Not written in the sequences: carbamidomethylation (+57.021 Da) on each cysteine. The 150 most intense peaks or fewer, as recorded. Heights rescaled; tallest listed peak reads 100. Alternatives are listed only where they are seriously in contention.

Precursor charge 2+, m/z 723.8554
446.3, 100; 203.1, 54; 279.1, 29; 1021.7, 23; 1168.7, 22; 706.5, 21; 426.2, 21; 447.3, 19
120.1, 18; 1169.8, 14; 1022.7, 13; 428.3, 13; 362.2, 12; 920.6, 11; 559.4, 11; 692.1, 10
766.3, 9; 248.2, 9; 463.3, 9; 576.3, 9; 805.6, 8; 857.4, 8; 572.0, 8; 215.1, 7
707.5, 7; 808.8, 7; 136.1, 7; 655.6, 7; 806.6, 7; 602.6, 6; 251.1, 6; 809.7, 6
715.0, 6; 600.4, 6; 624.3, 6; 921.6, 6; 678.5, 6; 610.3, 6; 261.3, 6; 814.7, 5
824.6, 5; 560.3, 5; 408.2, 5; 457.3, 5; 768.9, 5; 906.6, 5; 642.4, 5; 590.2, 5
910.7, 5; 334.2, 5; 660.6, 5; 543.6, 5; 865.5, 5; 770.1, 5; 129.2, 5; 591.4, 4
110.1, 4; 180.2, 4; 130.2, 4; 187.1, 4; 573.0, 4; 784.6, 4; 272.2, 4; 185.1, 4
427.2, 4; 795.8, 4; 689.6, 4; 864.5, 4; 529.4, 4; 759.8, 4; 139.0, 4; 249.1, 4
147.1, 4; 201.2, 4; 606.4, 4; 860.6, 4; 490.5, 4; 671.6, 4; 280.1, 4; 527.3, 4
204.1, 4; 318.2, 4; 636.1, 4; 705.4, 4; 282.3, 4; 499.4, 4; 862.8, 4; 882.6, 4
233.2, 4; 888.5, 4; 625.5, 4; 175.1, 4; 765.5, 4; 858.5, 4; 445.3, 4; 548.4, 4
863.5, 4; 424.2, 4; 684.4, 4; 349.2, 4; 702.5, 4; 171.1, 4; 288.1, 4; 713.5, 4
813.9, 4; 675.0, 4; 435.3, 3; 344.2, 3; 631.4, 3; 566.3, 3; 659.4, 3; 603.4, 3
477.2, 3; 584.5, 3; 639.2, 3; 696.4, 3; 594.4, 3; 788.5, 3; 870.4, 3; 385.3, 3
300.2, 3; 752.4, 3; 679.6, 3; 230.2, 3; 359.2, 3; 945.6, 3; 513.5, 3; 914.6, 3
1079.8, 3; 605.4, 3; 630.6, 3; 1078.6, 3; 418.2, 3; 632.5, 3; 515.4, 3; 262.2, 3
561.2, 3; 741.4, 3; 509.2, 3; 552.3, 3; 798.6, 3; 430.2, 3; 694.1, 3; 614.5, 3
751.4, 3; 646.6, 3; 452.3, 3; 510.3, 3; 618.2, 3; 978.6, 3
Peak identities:
120.1 → F immonium
129.2 → y1-H2O
147.1 → y1
230.2 → y2-H2O
248.2 → y2
251.1 → a2
279.1 → b2
349.2 → y3
408.2 → b3-H2O
426.2 → b3
427.2 → b3 isotope
428.3 → y4-H2O
446.3 → y4
447.3 → y4 isotope
509.2 → b4-H2O
527.3 → b4
559.4 → y5
560.3 → y5 isotope
624.3 → b5-H2O
642.4 → b5
706.5 → y6
707.5 → y6 isotope
741.4 → b6
788.5 → y7-NH3
805.6 → y7
870.4 → b7-H2O
920.6 → y8
921.6 → y8 isotope
1021.7 → y9
1022.7 → y9 isotope
1168.7 → y10
1169.8 → y10 isotope
First choice: MM[Oxidation]FTDVFIPTTK 65% or M[Oxidation]MFTDVFIPTTK 35%
The site of the modification is ambiguous.
Protein: Uncharacterized protein (TGME49_282180, A0A125YV77); Position in protein: 299-310; Measured neutral mass: 1445.696 Da

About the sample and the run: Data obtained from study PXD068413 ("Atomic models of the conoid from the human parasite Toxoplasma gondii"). The sample was prepared from Toxoplasma gondii. The protease used was trypsin. Instrument used: Orbitrap Eclipse. Low-resolution MS/MS; allow 0.5 m/z on fragment masses.